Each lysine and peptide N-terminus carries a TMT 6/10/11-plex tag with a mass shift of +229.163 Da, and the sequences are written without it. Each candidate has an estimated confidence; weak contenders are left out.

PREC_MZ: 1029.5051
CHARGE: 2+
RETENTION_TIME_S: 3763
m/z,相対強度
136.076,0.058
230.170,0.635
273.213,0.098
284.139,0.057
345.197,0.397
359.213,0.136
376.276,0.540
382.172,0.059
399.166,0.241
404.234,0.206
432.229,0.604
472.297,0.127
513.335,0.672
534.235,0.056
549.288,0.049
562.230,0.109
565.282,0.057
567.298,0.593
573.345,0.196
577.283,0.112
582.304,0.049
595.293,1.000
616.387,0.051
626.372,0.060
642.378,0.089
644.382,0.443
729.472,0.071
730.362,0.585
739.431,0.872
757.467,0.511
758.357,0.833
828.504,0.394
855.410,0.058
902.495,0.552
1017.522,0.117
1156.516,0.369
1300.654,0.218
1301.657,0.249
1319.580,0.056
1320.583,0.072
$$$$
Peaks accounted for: y1 +K = 376.276 | y2 +H = 513.335 | y3 +E = 642.378 | y4 +P = 739.431 | y5 +Y = 902.495 | y6 +D = 1017.522 | y8 +PW = 1300.654 | b1 +D = 345.197 | b2 +S = 432.229 | b3 +Y = 595.293 | b4 +Y = 758.357 | b5 +P = 855.410 | b7 +WD = 1156.516 | b8 +Y = 1319.580 | b3-H2O = 577.283 | a2 = 404.234 | a3 = 567.298 | a4 = 730.362 | internal-PW = 284.139 | internal-PWD = 399.166 | internal-YPWD = 562.230 | immonium Y = 136.076 | tag ion = 230.170 | y8 M+1 = 1301.657 | b8 M+1 = 1320.583
What it could be:
#1 DSYYPWDYPEHK [99%]
Molecular formula: C92[13C]8H134N18[15N]2O27
Precursor error: +1.0 ppm
Matched intensity: 80%
Cleavages seen: 11 of 11
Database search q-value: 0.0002
Neutral mass: 2056.996 Da

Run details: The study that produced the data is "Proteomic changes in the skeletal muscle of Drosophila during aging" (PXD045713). The sample material stems from Drosophila melanogaster. Conditions of this sample: run type: fraction series; strain: w1118; material: thorax (skeletal muscle), male; mixed conditions: age 1 week and 8 weeks; fraction: 14. Enzymatic digestion was performed using trypsin. Spectra from Orbitrap Fusion, fragmentation method HCD.